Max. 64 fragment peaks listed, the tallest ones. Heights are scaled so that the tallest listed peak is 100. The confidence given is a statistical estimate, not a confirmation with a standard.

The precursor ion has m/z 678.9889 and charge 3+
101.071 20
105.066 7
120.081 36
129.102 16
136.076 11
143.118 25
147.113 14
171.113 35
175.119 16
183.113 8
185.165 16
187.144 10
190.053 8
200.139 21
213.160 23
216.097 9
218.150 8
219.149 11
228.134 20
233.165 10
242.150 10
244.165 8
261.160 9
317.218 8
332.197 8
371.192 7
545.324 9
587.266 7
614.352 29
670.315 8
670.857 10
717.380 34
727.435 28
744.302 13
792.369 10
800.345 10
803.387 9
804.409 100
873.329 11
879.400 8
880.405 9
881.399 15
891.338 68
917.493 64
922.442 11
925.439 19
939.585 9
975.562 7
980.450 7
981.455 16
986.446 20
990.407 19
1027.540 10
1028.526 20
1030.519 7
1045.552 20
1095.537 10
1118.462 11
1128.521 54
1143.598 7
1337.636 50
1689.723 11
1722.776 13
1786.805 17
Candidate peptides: {"VAAEDEEM[Oxidation]VQISGDLDVAK": 0.99}
Mods: oxidation on M8 | Formula: C84H139N21O35S | Calculated mass: 2033.9463 Da | Share of listed intensity explained: 49% | Backbone bonds with an ion: 13 of 18 | Order not fixed by the main ion series: V1-A2, D5-E7, G13-D14, L15-D16
Assigned peaks: 804.409 = y8; 891.338 = b8; 917.493 = y9; 171.113 = b2; 717.380 = y7; 143.118 = a2; 200.139 = y2-H2O; 1028.526 = y10-NH3; 101.071 = Imm-Q; 228.134 = internal VQ; 1045.552 = y10; 990.407 = b9; 129.102 = y1-H2O; 147.113 = y1; 744.302 = b7; 1118.462 = b10; 873.329 = b8-H2O; 242.150 = b3; 1027.540 = y10-H2O; 545.324 = y5; 218.150 = y2; 317.218 = y3; 371.192 = b4

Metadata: The sample was obtained from Nicotiana benthamiana. The sample: material: leaf nuclear fractions and isolated Cajal bodies; extract: fluorescence-activated sorted nuclei and particles, crosslink reversed; method: label-free, Orbitrap Exploris 480, top20 HCD; pooled peak list. Protein digestion was performed with trypsin. Charge deconvolution was applied to those fragments whose charge was readable.